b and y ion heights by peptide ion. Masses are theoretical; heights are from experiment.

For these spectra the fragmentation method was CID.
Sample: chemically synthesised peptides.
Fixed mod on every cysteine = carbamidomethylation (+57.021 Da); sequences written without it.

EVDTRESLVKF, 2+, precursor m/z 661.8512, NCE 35
229.118 1 (b2+), 294.181 22 (y2+), 393.250 6 (y3+), 465.730 2 (b8++), 490.282 25 (y8++), 506.334 3 (y4+), 515.264 3 (b9++), 547.796 6 (y9++),
579.312 17 (b10++), 593.366 5 (y5+), 597.330 10 (y10++), 601.294 3 (b5+), 722.408 1 (y6+), 730.337 5 (b6+), 817.369 4 (b7+), 878.509 1 (y7+),
930.453 31 (b8+), 979.557 5 (y8+), 1029.521 100 (b9+), 1094.584 4 (y9+), 1157.616 5 (b10+)

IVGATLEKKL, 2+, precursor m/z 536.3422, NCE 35
213.160 20 (b2+), 260.197 9 (y2+), 270.181 7 (b3+), 341.218 7 (b4+), 366.237 4 (y6++), 388.292 24 (y3+), 401.755 4 (y7++), 406.747 6 (b8++),
430.266 72 (y8++), 442.266 17 (b5+), 470.795 30 (b9++), 479.800 85 (y9++), 517.334 28 (y4+), 555.350 11 (b6+), 630.419 20 (y5+), 684.393 22 (b7+),
731.466 31 (y6+), 802.503 6 (y7+), 812.488 7 (b8+), 859.525 100 (y8+), 940.583 4 (b9+), 958.593 7 (y9+)

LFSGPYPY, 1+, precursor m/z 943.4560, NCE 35
279.134 25 (y2+), 405.213 16 (b4+), 442.197 6 (y3+), 502.266 5 (b5+), 539.250 16 (y4+), 596.271 28 (y5+), 665.329 62 (b6+), 683.304 100 (y6+),
762.382 8 (b7+), 830.372 5 (y7+)

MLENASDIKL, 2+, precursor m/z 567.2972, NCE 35
245.132 1 (b2+), 260.197 70 (y2+), 373.281 32 (y3+), 374.174 4 (b3+), 445.235 7 (y8++), 488.308 23 (y4+), 501.777 52 (y9++), 559.254 41 (b5+),
575.340 5 (y5+), 646.377 14 (y6+), 760.420 2 (y7+), 761.313 31 (b7+), 874.398 100 (b8+), 1002.547 6 (y9+)

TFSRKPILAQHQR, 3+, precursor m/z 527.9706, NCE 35
175.119 17 (y1+), 220.622 7 (y3++), 249.123 37 (b2+), 284.651 17 (y4++), 303.178 23 (y2+), 320.170 7 (y5++), 376.712 100 (y6++), 415.748 13 (b7++),
433.254 7 (y7++), 440.236 53 (y3+), 472.290 20 (b8++), 481.780 23 (y8++), 492.257 47 (b4+), 507.808 53 (b9++), 545.828 7 (y9++), 568.295 50 (y4+),
571.838 10 (b10++), 620.352 20 (b5+), 623.878 7 (y10++), 639.332 90 (y5+), 640.367 57 (b11++), 667.394 80 (y11++), 704.396 27 (b12++), 717.404 17 (b6+),
740.928 13 (y12++), 752.416 90 (y6+), 830.488 13 (b7+), 865.500 3 (y7+), 943.572 7 (b8+)

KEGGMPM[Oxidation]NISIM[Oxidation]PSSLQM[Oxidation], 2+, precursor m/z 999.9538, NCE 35
294.112 3 (y2+), 372.188 1 (b4+), 407.196 3 (y3+), 494.228 6 (y4+), 503.228 17 (b5+), 581.260 2 (y5+), 600.281 2 (b6+), 661.301 5 (b12++),
678.313 93 (y6+), 709.827 1 (b13++), 747.316 8 (b7+), 753.344 1 (b14++), 796.859 3 (b15++), 825.348 51 (y7+), 853.402 6 (b16++), 861.359 9 (b8+),
917.431 35 (b17++), 938.432 9 (y8+), 974.443 86 (b9+), 1025.464 42 (y9+), 1061.475 11 (b10+), 1138.548 5 (y10+), 1174.559 67 (b11+), 1252.591 4 (y11+),
1321.595 100 (b12+), 1496.679 25 (y13+), 1505.680 8 (b14+), 1592.712 6 (b15+), 1627.720 4 (y14+), 1705.796 18 (b16+), 1741.763 3 (y16+)

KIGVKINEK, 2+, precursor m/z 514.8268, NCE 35
147.113 2 (y1+), 242.186 8 (b2+), 276.155 3 (y2+), 299.208 1 (b3+), 365.727 2 (y6++), 390.198 8 (y3+), 394.237 10 (y7++), 398.276 10 (b4+),
441.774 8 (b8++), 450.779 100 (y8++), 503.282 12 (y4+), 526.371 4 (b5+), 631.377 21 (y5+), 639.455 5 (b6+), 730.446 5 (y6+), 753.498 6 (b7+),
787.467 94 (y7+), 882.541 24 (b8+), 900.551 57 (y8+)

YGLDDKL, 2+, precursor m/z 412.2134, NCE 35
132.102 8 (y1+), 221.092 66 (b2+), 245.629 6 (y4++), 260.197 11 (y2+), 302.171 9 (y5++), 330.682 9 (y6++), 334.176 19 (b3+), 346.666 4 (b6++),
375.224 47 (y3+), 449.203 38 (b4+), 490.251 82 (y4+), 564.230 12 (b5+), 603.335 100 (y5+), 660.356 99 (y6+), 692.325 22 (b6+)

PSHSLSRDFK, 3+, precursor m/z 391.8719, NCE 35
147.113 1 (y1+), 185.092 2 (b2+), 294.181 42 (y2+), 383.204 6 (b7++), 426.732 5 (y7++), 440.717 100 (b8++), 495.262 11 (y8++), 514.251 3 (b9++),
522.267 2 (b5+), 538.778 16 (y9++)

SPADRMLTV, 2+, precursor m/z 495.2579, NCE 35
185.092 7 (b2+), 219.134 42 (y2+), 256.129 5 (b3+), 329.652 2 (b6++), 332.218 3 (y3+), 367.697 4 (y6++), 371.156 7 (b4+), 386.195 14 (b7++),
403.215 5 (y7++), 436.718 100 (b8++), 451.742 26 (y8++), 463.258 13 (y4+), 527.257 6 (b5+), 619.360 6 (y5+), 658.298 11 (b6+), 734.387 12 (y6+),
771.382 84 (b7+), 805.424 22 (y7+), 872.429 27 (b8+)

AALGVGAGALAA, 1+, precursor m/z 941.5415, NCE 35
530.293 7 (y7+), 540.314 3 (b7+), 597.336 5 (b8+), 629.362 2 (y8+), 668.373 26 (b9+), 686.383 8 (y9+), 781.457 65 (b10+), 799.467 9 (y10+),
852.494 100 (b11+), 870.504 2 (y11+)